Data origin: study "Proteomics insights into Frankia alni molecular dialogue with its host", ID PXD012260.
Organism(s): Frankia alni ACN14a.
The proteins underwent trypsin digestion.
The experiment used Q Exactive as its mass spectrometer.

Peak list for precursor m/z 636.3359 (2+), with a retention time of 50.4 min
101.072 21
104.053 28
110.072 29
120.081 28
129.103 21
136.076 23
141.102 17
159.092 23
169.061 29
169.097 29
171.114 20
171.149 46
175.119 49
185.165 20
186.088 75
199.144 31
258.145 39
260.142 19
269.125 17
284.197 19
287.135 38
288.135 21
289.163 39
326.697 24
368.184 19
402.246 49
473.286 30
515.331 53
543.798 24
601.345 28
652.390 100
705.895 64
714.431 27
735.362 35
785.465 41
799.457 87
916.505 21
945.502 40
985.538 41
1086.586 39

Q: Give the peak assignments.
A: 101.072: imm. Q; 110.072: imm. H; 120.081: imm. F; 159.092: imm. W; 169.061: b2-NH3; 171.114: int(LG); 175.119: y1; 186.088: b2; 260.142: int(TW-CO); 269.125: b3-H2O; 284.197: int(LLG); 287.135: b3; 288.135: int(TW); 289.163: y3; 326.697: y6++; 402.246: y4; 515.331: y5; 543.798: y9++; 652.390: y6; 799.457: y7; 985.538: y8; 1086.586: y9

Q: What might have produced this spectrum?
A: GQTWFHLLGGR
Conf.: secure